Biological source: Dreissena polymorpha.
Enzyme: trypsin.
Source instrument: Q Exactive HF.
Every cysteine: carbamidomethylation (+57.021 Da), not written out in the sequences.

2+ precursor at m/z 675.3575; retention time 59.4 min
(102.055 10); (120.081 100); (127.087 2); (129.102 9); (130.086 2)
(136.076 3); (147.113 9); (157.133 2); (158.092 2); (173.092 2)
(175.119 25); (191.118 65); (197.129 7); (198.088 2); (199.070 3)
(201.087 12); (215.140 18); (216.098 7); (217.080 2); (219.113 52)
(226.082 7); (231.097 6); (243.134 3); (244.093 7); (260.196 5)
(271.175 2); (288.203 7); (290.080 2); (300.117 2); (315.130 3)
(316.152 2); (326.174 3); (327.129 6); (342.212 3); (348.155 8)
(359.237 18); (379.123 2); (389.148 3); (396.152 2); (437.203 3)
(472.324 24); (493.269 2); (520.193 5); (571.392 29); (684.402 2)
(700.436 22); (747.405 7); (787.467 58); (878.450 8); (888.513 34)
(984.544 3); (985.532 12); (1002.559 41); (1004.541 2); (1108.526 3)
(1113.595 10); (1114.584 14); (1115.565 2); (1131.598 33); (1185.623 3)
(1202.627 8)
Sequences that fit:
1. FAENTSEVLALR - 99%
Calculated mass: 1348.6987 Da
Bond coverage: 11 of 11
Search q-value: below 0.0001
Residues whose order the peaks leave open: none
Ions assigned: Imm-F 120.081, a(2) 191.118, y(7) 787.467, b(2) 219.113, y(9) 1002.559, y(8) 888.513, y(10) 1131.598, y(5) 571.392, y(1) 175.119, y(4) 472.324, y(6) 700.436, y(3) 359.237, y(9)-NH3 985.532, internal-AE 201.087, y(10)-H2O 1113.595, Imm-E 102.055, y(11) 1202.627, b(3) 348.155, internal-EN-H2O 226.082, internal-EN 244.093, internal-NT 216.098, y(2) 288.203, y(9)-H2O 984.544, internal-AEN 315.130, y(3)-NH3 342.212, internal-SE-H2O 199.070, internal-AE-CO 173.092, y(9)-NH3²⁺ 493.269, y(2)-NH3 271.175, internal-SE 217.080, internal-SEV 316.152, y(1)-NH3 158.092, internal-NT-H2O 198.088